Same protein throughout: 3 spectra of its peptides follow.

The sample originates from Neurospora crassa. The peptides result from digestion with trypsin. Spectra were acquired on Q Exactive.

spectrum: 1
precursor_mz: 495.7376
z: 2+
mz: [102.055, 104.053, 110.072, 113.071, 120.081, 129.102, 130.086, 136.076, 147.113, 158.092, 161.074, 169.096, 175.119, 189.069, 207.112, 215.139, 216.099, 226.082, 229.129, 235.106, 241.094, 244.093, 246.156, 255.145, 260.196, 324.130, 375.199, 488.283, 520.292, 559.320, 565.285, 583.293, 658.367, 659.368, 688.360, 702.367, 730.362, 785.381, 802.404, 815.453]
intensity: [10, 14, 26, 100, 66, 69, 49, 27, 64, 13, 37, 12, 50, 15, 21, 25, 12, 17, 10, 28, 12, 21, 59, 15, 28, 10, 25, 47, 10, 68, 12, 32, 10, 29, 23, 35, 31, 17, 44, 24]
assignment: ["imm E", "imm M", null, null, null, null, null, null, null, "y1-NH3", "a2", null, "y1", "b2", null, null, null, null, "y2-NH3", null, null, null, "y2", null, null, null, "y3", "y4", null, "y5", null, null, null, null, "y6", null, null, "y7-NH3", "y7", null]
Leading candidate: GMNEALEAR - 99%

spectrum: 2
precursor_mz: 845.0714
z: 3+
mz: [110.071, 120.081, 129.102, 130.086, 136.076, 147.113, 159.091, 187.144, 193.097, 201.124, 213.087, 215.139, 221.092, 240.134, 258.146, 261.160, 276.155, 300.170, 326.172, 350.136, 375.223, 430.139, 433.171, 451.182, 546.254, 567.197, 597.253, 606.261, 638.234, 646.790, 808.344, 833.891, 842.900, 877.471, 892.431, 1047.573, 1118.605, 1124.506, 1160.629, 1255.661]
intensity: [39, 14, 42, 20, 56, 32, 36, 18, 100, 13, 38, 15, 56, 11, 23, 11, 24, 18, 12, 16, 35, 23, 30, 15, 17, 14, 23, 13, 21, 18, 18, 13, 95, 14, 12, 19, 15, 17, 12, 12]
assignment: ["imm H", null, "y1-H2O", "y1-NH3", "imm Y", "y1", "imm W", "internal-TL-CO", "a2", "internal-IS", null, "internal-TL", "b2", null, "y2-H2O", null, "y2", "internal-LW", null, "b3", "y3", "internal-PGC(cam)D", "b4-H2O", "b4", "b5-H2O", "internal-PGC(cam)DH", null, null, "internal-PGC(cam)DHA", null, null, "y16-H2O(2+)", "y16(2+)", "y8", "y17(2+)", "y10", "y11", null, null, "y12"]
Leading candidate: GYETLWVPGC(cam)DHAGISTQSVVEK - 99%

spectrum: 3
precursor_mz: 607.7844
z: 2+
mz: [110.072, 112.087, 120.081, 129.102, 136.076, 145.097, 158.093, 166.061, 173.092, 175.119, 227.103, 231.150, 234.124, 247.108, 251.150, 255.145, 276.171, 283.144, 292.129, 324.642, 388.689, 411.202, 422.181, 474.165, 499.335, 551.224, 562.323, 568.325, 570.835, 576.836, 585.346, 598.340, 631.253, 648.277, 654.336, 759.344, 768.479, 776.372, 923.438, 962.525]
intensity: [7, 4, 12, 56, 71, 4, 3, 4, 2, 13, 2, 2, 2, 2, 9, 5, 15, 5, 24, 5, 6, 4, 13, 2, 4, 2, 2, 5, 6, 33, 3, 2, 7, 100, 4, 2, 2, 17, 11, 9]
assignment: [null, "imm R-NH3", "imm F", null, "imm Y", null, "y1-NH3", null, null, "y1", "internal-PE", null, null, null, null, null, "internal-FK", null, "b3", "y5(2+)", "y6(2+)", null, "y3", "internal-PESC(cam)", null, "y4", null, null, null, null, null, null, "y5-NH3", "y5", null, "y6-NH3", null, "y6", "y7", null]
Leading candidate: AGYFKPESC(cam)R - 99%

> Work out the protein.
Valine--tRNA ligase, mitochondrial (cyt-20, P28350).

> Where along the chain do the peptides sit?
AGYFKPESCR (156-165), GYETLWVPGCDHAGISTQSVVEK (207-229), GMNEALEAR (826-834).

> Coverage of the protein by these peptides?
That is 42 of 1093 residues, so 4%.